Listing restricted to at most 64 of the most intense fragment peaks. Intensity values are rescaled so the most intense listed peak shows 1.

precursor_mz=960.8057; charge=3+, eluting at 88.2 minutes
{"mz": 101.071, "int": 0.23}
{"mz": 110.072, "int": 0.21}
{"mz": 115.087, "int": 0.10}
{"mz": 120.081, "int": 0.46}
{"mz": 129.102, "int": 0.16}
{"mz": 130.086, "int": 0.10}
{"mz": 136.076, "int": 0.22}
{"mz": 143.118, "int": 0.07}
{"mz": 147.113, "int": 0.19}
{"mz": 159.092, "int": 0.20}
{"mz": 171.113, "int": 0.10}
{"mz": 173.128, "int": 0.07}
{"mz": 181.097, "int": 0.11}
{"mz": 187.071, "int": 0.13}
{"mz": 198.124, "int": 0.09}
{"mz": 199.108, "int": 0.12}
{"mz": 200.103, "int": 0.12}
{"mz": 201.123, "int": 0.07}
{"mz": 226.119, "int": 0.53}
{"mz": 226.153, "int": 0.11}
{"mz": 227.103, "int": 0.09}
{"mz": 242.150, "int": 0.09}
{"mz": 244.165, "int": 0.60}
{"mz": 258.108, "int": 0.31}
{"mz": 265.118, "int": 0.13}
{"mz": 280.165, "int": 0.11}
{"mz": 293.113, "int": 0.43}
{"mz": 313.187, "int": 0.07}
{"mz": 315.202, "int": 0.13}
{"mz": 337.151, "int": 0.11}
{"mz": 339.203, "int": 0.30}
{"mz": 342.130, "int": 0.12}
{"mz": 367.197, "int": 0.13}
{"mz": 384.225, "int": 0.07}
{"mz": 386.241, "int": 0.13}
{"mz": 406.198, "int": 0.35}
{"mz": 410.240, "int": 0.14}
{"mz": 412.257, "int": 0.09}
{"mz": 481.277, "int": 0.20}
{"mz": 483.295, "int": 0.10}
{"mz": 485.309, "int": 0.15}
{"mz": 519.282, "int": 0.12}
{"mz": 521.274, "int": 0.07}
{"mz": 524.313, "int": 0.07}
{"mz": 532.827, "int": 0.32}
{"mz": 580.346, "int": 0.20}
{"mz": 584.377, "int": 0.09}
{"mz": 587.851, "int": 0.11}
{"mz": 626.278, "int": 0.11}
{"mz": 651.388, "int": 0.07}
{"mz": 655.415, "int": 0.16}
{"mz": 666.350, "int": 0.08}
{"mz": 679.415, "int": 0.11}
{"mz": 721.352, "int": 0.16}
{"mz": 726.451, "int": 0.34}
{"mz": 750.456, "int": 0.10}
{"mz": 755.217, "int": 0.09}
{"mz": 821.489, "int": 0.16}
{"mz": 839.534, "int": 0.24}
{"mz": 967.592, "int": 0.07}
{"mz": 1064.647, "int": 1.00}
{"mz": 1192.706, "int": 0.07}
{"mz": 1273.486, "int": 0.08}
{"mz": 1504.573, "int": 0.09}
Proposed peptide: YELLFM[Oxidation]DDDDSSGLAQPQIAAVVAAPK [99%]
Modifications: oxidation on M6 | Molecular formula: C127H198N30O44S | Theoretical neutral mass: 2879.3899 Da | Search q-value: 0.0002
Fragment assignments:
{"mz": 101.071, "int": 0.23} Imm-Q
{"mz": 110.072, "int": 0.21} ?
{"mz": 115.087, "int": 0.10} ?
{"mz": 120.081, "int": 0.46} Imm-F
{"mz": 129.102, "int": 0.16} y1-H2O
{"mz": 130.086, "int": 0.10} y1-NH3
{"mz": 136.076, "int": 0.22} Imm-Y
{"mz": 143.118, "int": 0.07} int. GL-CO
{"mz": 147.113, "int": 0.19} y1
{"mz": 159.092, "int": 0.20} ?
{"mz": 171.113, "int": 0.10} int. GL
{"mz": 173.128, "int": 0.07} ?
{"mz": 181.097, "int": 0.11} ?
{"mz": 187.071, "int": 0.13} ?
{"mz": 198.124, "int": 0.09} int. QP-CO
{"mz": 199.108, "int": 0.12} ?
{"mz": 200.103, "int": 0.12} int. AQ
{"mz": 201.123, "int": 0.07} ?
{"mz": 226.119, "int": 0.53} int. QP
{"mz": 226.153, "int": 0.11} y2-H2O
{"mz": 227.103, "int": 0.09} ?
{"mz": 242.150, "int": 0.09} int. QI
{"mz": 244.165, "int": 0.60} y2
{"mz": 258.108, "int": 0.31} ?
{"mz": 265.118, "int": 0.13} a2
{"mz": 280.165, "int": 0.11} ?
{"mz": 293.113, "int": 0.43} b2
{"mz": 313.187, "int": 0.07} int. LAQ
{"mz": 315.202, "int": 0.13} y3
{"mz": 337.151, "int": 0.11} ?
{"mz": 339.203, "int": 0.30} int. PQI
{"mz": 342.130, "int": 0.12} ?
{"mz": 367.197, "int": 0.13} ?
{"mz": 384.225, "int": 0.07} int. QIAA
{"mz": 386.241, "int": 0.13} y4
{"mz": 406.198, "int": 0.35} b3
{"mz": 410.240, "int": 0.14} int. LAQP
{"mz": 412.257, "int": 0.09} ?
{"mz": 481.277, "int": 0.20} int. PQIAA
{"mz": 483.295, "int": 0.10} ?
{"mz": 485.309, "int": 0.15} y5
{"mz": 519.282, "int": 0.12} b4
{"mz": 521.274, "int": 0.07} ?
{"mz": 524.313, "int": 0.07} y11-NH3^2
{"mz": 532.827, "int": 0.32} y11^2
{"mz": 580.346, "int": 0.20} int. PQIAAV
{"mz": 584.377, "int": 0.09} y6
{"mz": 587.851, "int": 0.11} ?
{"mz": 626.278, "int": 0.11} ?
{"mz": 651.388, "int": 0.07} ?
{"mz": 655.415, "int": 0.16} y7
{"mz": 666.350, "int": 0.08} b5
{"mz": 679.415, "int": 0.11} ?
{"mz": 721.352, "int": 0.16} ?
{"mz": 726.451, "int": 0.34} y8
{"mz": 750.456, "int": 0.10} ?
{"mz": 755.217, "int": 0.09} ?
{"mz": 821.489, "int": 0.16} ?
{"mz": 839.534, "int": 0.24} y9
{"mz": 967.592, "int": 0.07} y10
{"mz": 1064.647, "int": 1.00} y11
{"mz": 1192.706, "int": 0.07} y12
{"mz": 1273.486, "int": 0.08} b10
{"mz": 1504.573, "int": 0.09} b13

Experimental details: The origin of the sample is Drosophila melanogaster. Proteolytic enzyme: trypsin. Instrument and fragmentation method: Q Exactive, HCD.